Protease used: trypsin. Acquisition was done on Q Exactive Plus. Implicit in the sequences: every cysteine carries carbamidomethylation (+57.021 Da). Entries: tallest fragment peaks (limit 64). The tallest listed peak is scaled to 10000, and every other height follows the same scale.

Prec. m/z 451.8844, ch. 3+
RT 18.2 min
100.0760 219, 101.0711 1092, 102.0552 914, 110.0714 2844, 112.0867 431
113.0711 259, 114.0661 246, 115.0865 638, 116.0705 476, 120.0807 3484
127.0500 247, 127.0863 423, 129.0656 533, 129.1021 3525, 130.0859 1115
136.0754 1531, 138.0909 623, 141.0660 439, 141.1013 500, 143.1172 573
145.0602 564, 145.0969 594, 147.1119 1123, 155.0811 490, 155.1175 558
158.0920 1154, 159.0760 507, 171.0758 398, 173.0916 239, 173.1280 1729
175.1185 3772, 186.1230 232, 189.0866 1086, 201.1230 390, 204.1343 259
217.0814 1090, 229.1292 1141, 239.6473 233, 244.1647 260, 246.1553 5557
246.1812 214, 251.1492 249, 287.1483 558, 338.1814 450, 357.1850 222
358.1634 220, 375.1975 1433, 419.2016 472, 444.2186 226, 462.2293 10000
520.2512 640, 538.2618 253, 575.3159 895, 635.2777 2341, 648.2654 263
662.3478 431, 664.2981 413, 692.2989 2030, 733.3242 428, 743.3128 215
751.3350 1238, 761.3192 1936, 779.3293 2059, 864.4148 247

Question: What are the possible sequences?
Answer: FRDTN[+0.9840]GSISEAR
Certainty: 0.99
Competing matches: none close

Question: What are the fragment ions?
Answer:
  102.06 immonium E
  112.09 immonium R-NH3
  120.08 immonium F
  127.05 GS-H2O internal
  145.06 GS internal
  158.09 y1-NH3
  173.13 SI-CO internal
  175.12 y1
  189.09 DT-CO internal
  201.12 SI internal
  217.08 DT internal
  229.13 y2-NH3
  246.16 y2
  287.15 b2-NH3
  357.19 y3-H2O
  375.20 y3
  419.20 b3
  444.22 y4-H2O
  462.23 y4
  520.25 b4
  575.32 y5
  635.28 b5
  662.35 y6
  692.30 b6
  751.34 a7
  761.32 b7-H2O
  779.33 b7

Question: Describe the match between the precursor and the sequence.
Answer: Calc. m/z 451.8846, error -0.5 ppm.